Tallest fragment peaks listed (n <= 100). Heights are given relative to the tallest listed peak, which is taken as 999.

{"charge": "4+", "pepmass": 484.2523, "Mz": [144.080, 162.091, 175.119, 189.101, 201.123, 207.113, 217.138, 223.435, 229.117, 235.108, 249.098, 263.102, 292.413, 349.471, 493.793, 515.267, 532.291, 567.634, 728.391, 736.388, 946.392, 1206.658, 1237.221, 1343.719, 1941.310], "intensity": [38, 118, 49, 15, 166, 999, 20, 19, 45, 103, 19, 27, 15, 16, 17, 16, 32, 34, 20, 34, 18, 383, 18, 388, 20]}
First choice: SFDLQHGYLELVSGGRR, 0.90
Modified residues: none | Explained intensity: 86% | Bond coverage: 7 of 16 | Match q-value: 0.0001 | Source protein: Aspartate--tRNA(Asp) ligase (aspS1, A0A060HLS2) | Protein positions: 345-361 | Organism: Nitrososphaera viennensis | Neutral mass: 1932.980 Da
Peak identities: 175.12 is y1, 532.29 is y5, 493.79 is y9 2+, 1206.66 is y11, 1343.72 is y12, 736.39 is y13 2+, 235.11 is b2, 515.27 is y5-NH3, 207.11 is a2, 201.12 is internal DL-CO, 229.12 is internal DL, 263.10 is internal FD

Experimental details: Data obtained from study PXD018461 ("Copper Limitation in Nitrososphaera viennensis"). Taxonomy: Nitrososphaera viennensis EN76. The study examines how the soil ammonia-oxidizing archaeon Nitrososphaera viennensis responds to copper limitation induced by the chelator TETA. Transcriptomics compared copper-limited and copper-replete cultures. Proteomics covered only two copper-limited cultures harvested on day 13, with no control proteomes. The sample: strain: EN76; material: cells; treatment: copper limitation (TETA chelator); time: 13 days; extract: TRIzol protein extract. Protease used: trypsin. MS instrument: Q Exactive Plus. Fragment peaks have been charge-reduced to 1+ wherever their charge could be determined.